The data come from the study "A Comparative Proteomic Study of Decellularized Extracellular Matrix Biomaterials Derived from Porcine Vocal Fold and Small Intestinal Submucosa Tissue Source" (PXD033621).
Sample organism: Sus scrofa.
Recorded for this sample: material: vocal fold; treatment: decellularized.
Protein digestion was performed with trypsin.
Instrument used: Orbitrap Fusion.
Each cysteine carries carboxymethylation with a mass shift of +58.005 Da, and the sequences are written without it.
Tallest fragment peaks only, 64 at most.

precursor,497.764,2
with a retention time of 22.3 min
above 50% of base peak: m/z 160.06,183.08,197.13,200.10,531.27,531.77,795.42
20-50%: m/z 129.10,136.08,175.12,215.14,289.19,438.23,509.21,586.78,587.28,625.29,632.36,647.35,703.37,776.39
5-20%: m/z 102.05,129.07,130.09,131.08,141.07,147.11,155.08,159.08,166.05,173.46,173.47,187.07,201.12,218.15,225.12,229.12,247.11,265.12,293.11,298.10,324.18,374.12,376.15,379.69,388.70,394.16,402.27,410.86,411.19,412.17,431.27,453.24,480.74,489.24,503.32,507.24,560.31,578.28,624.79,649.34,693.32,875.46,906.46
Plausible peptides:
1. AQYETIAAK | high
PTMs: none
Intensity explained: 34%
Cleavages seen: 7 of 8
Observed mass: 993.513 Da
Peak identities: 102.05 imm. E, 129.10 y1-18, 130.09 y1-17, 136.08 imm. Y, 147.11 y1, 183.08 b2-17, 200.10 b2, 201.12 y2-17, 218.15 y2, 289.19 y3, 376.15 YET-18 internal, 394.16 YET internal, 402.27 y4, 453.24 y8-18(2+), 503.32 y5, 507.24 YETI internal, 632.36 y6, 795.42 y7, 906.46 y8-17